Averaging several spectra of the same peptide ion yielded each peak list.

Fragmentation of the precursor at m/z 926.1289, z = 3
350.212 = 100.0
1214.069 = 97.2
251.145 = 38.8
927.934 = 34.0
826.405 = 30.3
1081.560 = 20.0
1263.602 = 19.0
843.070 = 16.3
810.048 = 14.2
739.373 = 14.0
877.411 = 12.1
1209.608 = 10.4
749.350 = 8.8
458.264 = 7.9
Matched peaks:
251.145: b2
350.212: b3
458.264: y4
739.373: y7
826.405: y8
1081.560: y11
1209.608: y12
1214.069: y23²⁺
1263.602: y24²⁺
Best match: IHVPGPLYMTEEEAQGVVSSGHSVPR
Certainty: good
Other possibilities: nothing close
Chemical formula: C121H190N34O39S | Theoretical neutral mass: 2775.3650 Da | Explained intensity: 80%

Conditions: Organism: Zea mays. Fragmentation was done with CID.